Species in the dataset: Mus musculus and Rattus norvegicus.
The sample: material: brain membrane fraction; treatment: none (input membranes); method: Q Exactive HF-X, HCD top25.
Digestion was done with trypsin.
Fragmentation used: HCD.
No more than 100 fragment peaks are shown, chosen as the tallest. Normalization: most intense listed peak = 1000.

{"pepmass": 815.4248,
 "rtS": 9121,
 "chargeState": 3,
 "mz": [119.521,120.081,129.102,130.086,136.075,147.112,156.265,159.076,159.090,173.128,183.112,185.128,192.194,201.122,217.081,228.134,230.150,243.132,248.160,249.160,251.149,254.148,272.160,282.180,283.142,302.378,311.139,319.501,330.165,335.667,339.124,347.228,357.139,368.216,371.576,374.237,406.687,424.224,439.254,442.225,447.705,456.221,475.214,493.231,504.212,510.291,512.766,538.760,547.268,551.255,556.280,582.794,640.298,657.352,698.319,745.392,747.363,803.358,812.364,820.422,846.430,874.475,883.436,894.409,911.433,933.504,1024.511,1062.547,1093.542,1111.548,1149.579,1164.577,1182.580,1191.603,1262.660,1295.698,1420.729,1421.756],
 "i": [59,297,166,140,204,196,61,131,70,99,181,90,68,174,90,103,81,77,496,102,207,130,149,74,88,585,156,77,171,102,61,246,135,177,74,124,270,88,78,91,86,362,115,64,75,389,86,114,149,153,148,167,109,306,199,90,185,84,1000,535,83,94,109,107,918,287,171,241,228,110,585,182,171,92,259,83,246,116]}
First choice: LHANDFNVLSALSELYFYVTK
Confidence: 0.99
Alternatives: nothing close
Precursor error: +4.2 ppm
Share of listed intensity explained: 80%
Neutral mass: 2443.253 Da
Marked peaks:
120.081: imm F
129.102: y1-H2O
130.086: y1-NH3
136.075: imm Y
147.112: y1
159.076: internal SA
173.128: internal LS-CO
183.112: internal LS-H2O
185.128: internal AL
201.122: internal LS
217.081: internal SE
230.150: y2-H2O
243.132: internal EL
248.160: y2
249.160: y2 isotope
251.149: b2
254.148: internal LSA-H2O
272.160: internal LSA
283.142: internal YF-CO
311.139: internal YF
330.165: internal LSE
347.228: y3
406.687: b7^2+
424.224: internal LYF
447.705: b8-NH3^2+
456.221: b8^2+
493.231: internal SELY
510.291: y4
512.766: b9^2+
547.268: b10-H2O^2+
551.255: b5
556.280: b10^2+
582.794: b11-H2O^2+
657.352: y5
698.319: b6
747.363: b14-H2O^2+
812.364: b7
820.422: y6
883.436: a8
894.409: b8-NH3
911.433: b8
933.504: y7
1024.511: b9
1062.547: y8
1093.542: b10-H2O
1111.548: b10
1149.579: y9
1164.577: b11-H2O
1182.580: b11
1262.660: y10
1420.729: y12
1421.756: y12 isotope